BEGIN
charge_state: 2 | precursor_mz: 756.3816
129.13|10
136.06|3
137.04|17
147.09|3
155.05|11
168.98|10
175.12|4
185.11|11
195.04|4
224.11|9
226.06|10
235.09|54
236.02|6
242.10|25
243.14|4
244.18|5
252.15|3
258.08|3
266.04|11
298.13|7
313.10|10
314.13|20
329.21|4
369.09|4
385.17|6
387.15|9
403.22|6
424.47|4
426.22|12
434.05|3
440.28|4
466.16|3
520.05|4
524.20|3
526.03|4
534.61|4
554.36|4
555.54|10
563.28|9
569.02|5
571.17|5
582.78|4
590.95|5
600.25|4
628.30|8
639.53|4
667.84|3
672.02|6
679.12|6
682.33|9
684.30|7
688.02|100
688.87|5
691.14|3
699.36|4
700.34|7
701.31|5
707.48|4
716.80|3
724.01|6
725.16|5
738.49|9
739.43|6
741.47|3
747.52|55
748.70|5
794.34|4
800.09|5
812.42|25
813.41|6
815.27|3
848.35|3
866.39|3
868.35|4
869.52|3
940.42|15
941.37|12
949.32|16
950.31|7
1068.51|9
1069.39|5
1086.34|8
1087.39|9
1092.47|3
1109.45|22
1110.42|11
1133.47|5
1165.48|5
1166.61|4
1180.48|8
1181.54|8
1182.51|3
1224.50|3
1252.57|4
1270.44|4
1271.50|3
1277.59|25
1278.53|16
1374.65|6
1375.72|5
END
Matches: {"HPPAPAEPSSDLASK(+8)": 0.99}
Elemental formula: C59[13C]6H102N16[15N]2O23 | Theoretical neutral mass: 1510.7507 Da | Cleavages seen: 11 of 14 | Protein: Ribosome-binding protein 1 (RRBP1, Q9P2E9) | Position in protein: 1099-1113 | Organism: Homo sapiens | Stretches of unproven order: P5-A6, P8-S9, S10-D11
Peak labels: 688.02 [y14++]; 747.52 [parent-H2O++]; 235.09 [b2+]; 812.42 [y8+]; 1277.59 [y13+]; 242.10 [y2+]; 1109.45 [y11+]; 314.13 [b3-H2O+]; 137.04 [y1-H2O+]; 1278.53 [y13+ M+1]; 941.37 [y9+]; 426.22 [y4+]; 1110.42 [y11+ M+1]; 155.05 [y1+]; 313.10 [y3+]; 555.54 [y11++]; 1068.51 [b11-H2O+]; 682.33 [b7-H2O+]; 224.11 [y2-H2O+]; 1180.48 [y12+]; 628.30 [y6+]; 1086.34 [b11+]; 700.34 [b7+]; 813.41 [y8+ M+1]; 385.17 [b4-H2O+]; 403.22 [b4+]; 1374.65 [y14+]; 1375.72 [y14+ M+1]; 571.17 [b6+]; 1069.39 [b11-H2O+ M+1]; 1252.57 [b13-H2O+]; 794.34 [y8-H2O+]; 866.39 [b9-H2O+]; 524.20 [y5-NH3+]; 1092.47 [y11-NH3+]

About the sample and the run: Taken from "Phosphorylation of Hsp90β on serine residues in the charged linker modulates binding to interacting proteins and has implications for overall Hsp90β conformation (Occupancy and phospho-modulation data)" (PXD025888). The specimen is from Homo sapiens. Acquired on Orbitrap Fusion. Low-resolution MS/MS; allow 0.5 m/z on fragment masses.